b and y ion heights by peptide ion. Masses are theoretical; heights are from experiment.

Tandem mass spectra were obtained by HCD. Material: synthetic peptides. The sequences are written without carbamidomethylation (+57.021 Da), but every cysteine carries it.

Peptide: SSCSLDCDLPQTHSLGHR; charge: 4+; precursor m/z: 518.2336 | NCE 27
175.071,20 [b2]; 175.119,30 [y1]; 344.849,90 [y9+++]; 369.199,20 [y3];
382.544,10 [y10+++]; 404.215,20 [y7++]; 422.134,40 [b4]; 468.244,30 [y8++];
474.230,60 [y12+++]; 516.770,999 [y9++]; 535.218,40 [b5]; 550.267,10 [y14+++];
569.315,30 [y5]; 573.312,140 [y10++]; 630.826,150 [y11++]; 632.621,30 [y16+++];
650.245,50 [b6]; 706.374,40 [y6]; 710.841,80 [y12++]; 768.355,60 [y13++];
807.422,80 [y7]; 925.303,130 [b8]

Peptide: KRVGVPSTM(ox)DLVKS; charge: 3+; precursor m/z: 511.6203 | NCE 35
106.050,444 [y1]; 221.150,28 [b4++]; 234.145,582 [y2]; 270.684,194 [b5++];
285.203,55 [b2]; 319.211,333 [b6++]; 333.213,139 [y3]; 362.727,139 [b7++];
384.272,28 [b3]; 405.207,55 [y7++]; 413.251,55 [b8++]; 441.293,139 [b4];
446.297,55 [y4]; 486.768,28 [b9++]; 497.250,305 [y9++]; 540.362,999 [b5];
544.282,388 [b10++]; 561.324,139 [y5]; 600.824,194 [b11++]; 708.360,83 [y6];
724.446,55 [b7]; 809.407,83 [y7]; 896.439,111 [y8]; 993.492,55 [y9]

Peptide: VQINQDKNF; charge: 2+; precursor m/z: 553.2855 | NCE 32
166.086,160 [y1]; 228.134,999 [b2]; 280.129,110 [y2]; 341.218,70 [b3];
408.224,140 [y3]; 455.261,30 [b4]; 503.751,20 [y8++]; 523.251,130 [y4];
651.310,70 [y5]; 698.347,30 [b6]; 765.353,290 [y6]; 878.437,430 [y7];
940.485,30 [b8]; 1006.495,40 [y8]

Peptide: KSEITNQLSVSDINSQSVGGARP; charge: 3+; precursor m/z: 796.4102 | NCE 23
116.071,250 [y1]; 272.172,250 [y2]; 400.230,375 [y4]; 457.252,999 [y5];
458.261,250 [b4]; 501.267,125 [b9++]; 556.320,375 [y6]; 643.352,874 [y7];
651.830,500 [b12++]; 708.372,250 [b13++]; 765.394,250 [b14++]; 771.411,375 [y8];
801.410,375 [b7]; 808.910,375 [b15++]; 858.443,624 [y9]; 872.939,125 [b16++];
914.494,375 [b8]; 916.455,375 [b17++]; 972.486,999 [y10]; 1001.526,375 [b9];
1100.595,375 [b10]; 1136.580,500 [b22++]; 1287.629,250 [y13]; 1302.654,375 [b12]

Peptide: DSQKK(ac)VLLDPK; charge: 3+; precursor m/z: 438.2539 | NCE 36
147.113,160 [y1]; 203.066,50 [b2]; 244.166,999 [y2]; 315.166,30 [b5++];
331.125,20 [b3]; 359.193,30 [y3]; 459.220,40 [b4]; 472.277,50 [y4];
585.361,70 [y5]; 629.325,140 [b5]; 684.429,10 [y6]; 728.394,80 [b6];
841.478,20 [b7]

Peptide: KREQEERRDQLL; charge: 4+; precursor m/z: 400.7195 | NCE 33
132.102,666 [y1]; 207.627,67 [b3++]; 245.186,100 [y2]; 336.177,33 [b5++];
371.535,67 [b8+++]; 409.878,966 [b9+++]; 414.246,33 [b3]; 452.564,500 [b10+++];
465.262,300 [y7++]; 490.259,67 [b11+++]; 491.259,999 [y11+++]; 529.783,200 [y8++];
593.812,100 [y9++]; 614.313,33 [b9++]; 658.334,133 [y10++]; 671.347,67 [b5]

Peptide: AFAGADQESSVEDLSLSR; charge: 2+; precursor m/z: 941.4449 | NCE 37
175.119,230 [y1]; 219.113,609 [b2]; 262.151,200 [y2]; 290.150,130 [b3];
347.171,160 [b4]; 375.235,130 [y3]; 418.208,50 [b5]; 462.267,340 [y4];
533.235,40 [b6]; 575.351,999 [y5]; 690.378,320 [y6]; 790.337,10 [b8];
819.421,430 [y7]; 918.489,260 [y8]; 1005.521,430 [y9]; 1092.553,839 [y10];
1221.596,420 [y11]; 1349.654,230 [y12]; 1464.681,280 [y13]; 1535.718,70 [y14];
1592.740,120 [y15]; 1663.777,40 [y16]

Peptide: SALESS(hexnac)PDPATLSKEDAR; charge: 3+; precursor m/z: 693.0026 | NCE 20
159.076,150 [b2]; 246.156,360 [y2]; 272.160,360 [b3]; 401.203,400 [b4];
488.235,180 [b5]; 544.291,70 [y10++]; 650.331,999 [y12++]; 795.386,170 [y13++];
838.902,300 [y14++]; 858.912,400 [b15++]; 903.424,170 [y15++]; 1087.574,240 [y10]

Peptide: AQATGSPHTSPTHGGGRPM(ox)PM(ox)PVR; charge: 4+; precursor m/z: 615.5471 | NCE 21
200.103,170 [b2]; 271.140,50 [b3]; 372.188,20 [b4]; 593.795,40 [y11++];
616.298,999 [y17+++]; 648.649,50 [y18+++]; 677.660,20 [y19+++]; 696.667,90 [y20+++];
730.349,160 [y21+++]; 754.029,470 [y22+++]

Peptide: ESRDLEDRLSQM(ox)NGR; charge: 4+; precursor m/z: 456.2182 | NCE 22
173.595,10 [y3++]; 175.119,40 [y1]; 232.140,360 [y2]; 247.113,200 [y4++];
301.151,30 [b5++]; 311.142,60 [y5++]; 346.183,999 [y3]; 354.658,30 [y6++];
364.845,10 [y9+++]; 365.672,40 [b6++]; 401.198,10 [b10+++]; 407.860,10 [y10+++];
443.885,50 [b11+++]; 445.554,40 [y11+++]; 488.210,40 [b4]; 489.251,70 [y8++];
492.896,90 [b12+++]; 493.219,649 [y4]; 501.236,30 [b8++]; 535.930,70 [y13+++];
546.764,779 [y9++]; 557.778,100 [b9++]; 564.941,160 [y14+++]; 601.294,420 [b5];
611.286,509 [y10++]; 621.277,10 [y5]; 665.323,400 [b11++]; 667.828,30 [y11++];
730.337,90 [b6]; 738.841,40 [b12++]

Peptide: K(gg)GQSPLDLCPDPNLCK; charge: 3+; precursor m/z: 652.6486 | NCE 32
147.113,70 [y1]; 300.167,20 [b2]; 306.659,20 [b5++]; 307.143,140 [y2];
316.165,30 [y5++]; 420.228,80 [y3]; 420.714,170 [b7++]; 422.205,160 [y7++];
428.225,70 [b3]; 477.256,60 [b8++]; 502.220,80 [y8++]; 515.257,260 [b4];
534.270,50 [y4]; 631.323,999 [y5]; 725.394,110 [b6]; 746.350,70 [y6];
825.401,30 [b14++]; 840.421,460 [b7]; 843.403,929 [y7]; 953.505,290 [b8];
1003.434,140 [y8]; 1113.536,60 [b9]

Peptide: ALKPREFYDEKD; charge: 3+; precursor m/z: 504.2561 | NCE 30
134.045,80 [y1]; 185.128,120 [b2]; 262.140,170 [y2]; 283.692,10 [b5++];
313.223,10 [b3]; 391.182,240 [y3]; 421.748,10 [b7++]; 503.279,10 [b8++];
506.209,40 [y4]; 551.246,10 [y8++]; 560.793,310 [b9++]; 599.772,999 [y9++];
625.314,120 [b10++]; 663.820,689 [y10++]; 669.273,30 [y5]; 689.362,20 [b11++];
720.362,110 [y11++]; 1120.579,20 [b9]; 1198.537,20 [y9]; 1249.621,20 [b10]

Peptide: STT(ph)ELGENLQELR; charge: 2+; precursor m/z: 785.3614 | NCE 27
175.119,80 [y1]; 189.087,60 [b2]; 288.203,120 [y2]; 370.101,40 [b3];
417.246,160 [y3]; 499.144,230 [b4]; 536.293,30 [y9++]; 545.304,150 [y4];
612.228,50 [b5]; 658.388,90 [y5]; 772.431,220 [y6]; 901.474,130 [y7];
958.495,999 [y8]; 1071.579,340 [y9]

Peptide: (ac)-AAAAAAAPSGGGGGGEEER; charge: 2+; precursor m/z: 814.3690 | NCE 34
175.119,150 [y1]; 185.092,170 [b2]; 256.129,450 [b3]; 304.162,80 [y2];
327.166,729 [b4]; 398.203,949 [b5]; 433.204,40 [y3]; 469.241,400 [b6];
540.278,20 [b7]; 544.734,70 [y12++]; 562.247,20 [y4]; 580.252,30 [y13++];
733.311,30 [y7]; 847.354,30 [y9]; 904.375,50 [y10]; 991.408,60 [y11];
1088.460,999 [y12]; 1159.497,240 [y13]; 1230.535,130 [y14]; 1301.572,80 [y15]